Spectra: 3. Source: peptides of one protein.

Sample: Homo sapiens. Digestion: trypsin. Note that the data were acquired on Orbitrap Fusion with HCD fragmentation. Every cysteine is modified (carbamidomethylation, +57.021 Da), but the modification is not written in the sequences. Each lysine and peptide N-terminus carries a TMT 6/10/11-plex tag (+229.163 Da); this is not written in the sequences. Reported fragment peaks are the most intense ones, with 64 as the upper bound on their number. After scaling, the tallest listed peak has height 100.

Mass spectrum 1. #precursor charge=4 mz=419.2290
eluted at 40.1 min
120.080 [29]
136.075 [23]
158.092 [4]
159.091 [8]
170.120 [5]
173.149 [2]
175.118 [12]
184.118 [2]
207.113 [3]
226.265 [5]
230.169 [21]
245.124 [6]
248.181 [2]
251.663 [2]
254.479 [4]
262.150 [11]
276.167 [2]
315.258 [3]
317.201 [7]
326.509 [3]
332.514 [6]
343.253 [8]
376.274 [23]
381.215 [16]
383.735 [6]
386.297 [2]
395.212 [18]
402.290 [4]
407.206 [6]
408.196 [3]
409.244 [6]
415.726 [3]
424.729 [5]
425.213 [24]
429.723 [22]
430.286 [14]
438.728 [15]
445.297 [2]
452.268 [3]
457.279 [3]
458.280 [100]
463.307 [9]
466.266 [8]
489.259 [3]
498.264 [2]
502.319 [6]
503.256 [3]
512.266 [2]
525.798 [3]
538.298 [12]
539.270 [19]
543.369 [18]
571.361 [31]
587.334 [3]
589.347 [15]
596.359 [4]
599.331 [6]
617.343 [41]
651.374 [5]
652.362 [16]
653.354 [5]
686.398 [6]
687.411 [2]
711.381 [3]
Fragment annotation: 175.118 -> y1, 262.150 -> y2, 425.213 -> y3, 538.298 -> y4, 651.374 -> y5, 184.118 -> b1(2+), 539.270 -> b3, 652.362 -> b4, 395.212 -> b5(2+), 438.728 -> b6(2+), 512.266 -> b7(2+), 158.092 -> y1-NH3, 245.124 -> y2-NH3, 407.206 -> y3-H2O, 429.723 -> b6-H2O(2+), 503.256 -> b7-H2O(2+), 120.080 -> Imm-F, 136.075 -> Imm-Y, 230.169 -> tag ion
ID: HGDLHSFLLYSR
Probability correct: 99%

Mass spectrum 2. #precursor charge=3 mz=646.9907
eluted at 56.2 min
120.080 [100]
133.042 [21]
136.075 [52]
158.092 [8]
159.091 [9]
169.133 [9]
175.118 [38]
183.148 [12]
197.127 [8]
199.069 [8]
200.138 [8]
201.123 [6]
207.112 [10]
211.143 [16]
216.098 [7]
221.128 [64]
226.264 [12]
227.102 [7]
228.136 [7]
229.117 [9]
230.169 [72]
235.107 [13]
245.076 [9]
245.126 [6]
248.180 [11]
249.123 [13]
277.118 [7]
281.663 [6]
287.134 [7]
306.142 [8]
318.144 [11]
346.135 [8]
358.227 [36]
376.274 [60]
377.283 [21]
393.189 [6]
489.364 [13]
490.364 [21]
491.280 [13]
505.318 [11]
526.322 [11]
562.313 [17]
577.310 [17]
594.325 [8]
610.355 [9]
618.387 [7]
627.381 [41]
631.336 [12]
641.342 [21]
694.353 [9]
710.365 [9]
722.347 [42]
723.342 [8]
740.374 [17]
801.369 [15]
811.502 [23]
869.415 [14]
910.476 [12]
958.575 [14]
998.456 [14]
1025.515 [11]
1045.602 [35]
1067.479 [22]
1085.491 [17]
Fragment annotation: 175.118 -> y1, 393.189 -> y3, 577.310 -> y5, 740.374 -> y6, 910.476 -> y8, 358.227 -> b1, 526.322 -> b3, 641.342 -> b4, 801.369 -> b5, 158.092 -> y1-NH3, 245.126 -> y2-NH3, 723.342 -> y6-NH3, 133.042 -> Imm-C(cam), 136.075 -> Imm-Y, 230.169 -> tag ion
ID: QPADCLDGLYALMSR
Probability correct: 99%

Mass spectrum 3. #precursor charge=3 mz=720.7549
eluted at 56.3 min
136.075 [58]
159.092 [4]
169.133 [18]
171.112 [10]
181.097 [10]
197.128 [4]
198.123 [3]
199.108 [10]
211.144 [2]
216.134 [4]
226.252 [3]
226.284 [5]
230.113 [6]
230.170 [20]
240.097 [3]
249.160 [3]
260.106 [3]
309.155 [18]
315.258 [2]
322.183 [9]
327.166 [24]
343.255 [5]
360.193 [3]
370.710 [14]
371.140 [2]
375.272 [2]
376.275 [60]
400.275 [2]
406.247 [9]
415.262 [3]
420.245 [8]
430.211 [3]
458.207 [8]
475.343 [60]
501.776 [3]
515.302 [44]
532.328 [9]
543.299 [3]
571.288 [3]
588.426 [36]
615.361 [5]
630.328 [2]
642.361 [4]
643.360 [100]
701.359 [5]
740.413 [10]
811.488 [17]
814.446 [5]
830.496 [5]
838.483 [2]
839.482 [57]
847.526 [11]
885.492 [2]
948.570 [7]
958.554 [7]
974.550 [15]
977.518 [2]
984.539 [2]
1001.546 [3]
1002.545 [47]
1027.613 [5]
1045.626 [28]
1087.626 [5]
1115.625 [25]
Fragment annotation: 376.275 -> y1, 475.343 -> y2, 588.426 -> y3, 847.526 -> y5, 948.570 -> y6, 1045.626 -> y7, 343.255 -> b1, 400.275 -> b2, 515.302 -> b3, 643.360 -> b4, 740.413 -> b5, 839.482 -> b6, 1002.545 -> b7, 1115.625 -> b8, 830.496 -> y5-NH3, 1027.613 -> y7-H2O, 984.539 -> b7-H2O, 315.258 -> a1, 615.361 -> a4, 811.488 -> a6, 974.550 -> a7, 1087.626 -> a8, 169.133 -> int(PV-CO), 171.112 -> int(PT-CO), 181.097 -> int(PT-H2O), 197.128 -> int(PV), 199.108 -> int(PT), 211.144 -> int(LP), 230.113 -> int(TQ), 260.106 -> int(QM), 309.155 -> int(PTQ-H2O), 327.166 -> int(PTQ), 360.193 -> int(PVY), 458.207 -> int(PTQM), 571.288 -> int(PTQML), 136.075 -> Imm-Y, 230.170 -> tag ion
ID: LGDQPVYLPTQMLVK
Probability correct: 99%

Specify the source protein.
Tyrosine-protein kinase receptor UFO (AXL, P30530).

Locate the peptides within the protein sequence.
HGDLHSFLLYSR (625-636), LGDQPVYLPTQMLVK (637-651), QPADCLDGLYALMSR (770-784).

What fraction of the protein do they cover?
Of 894 residues, they cover 42 (5%).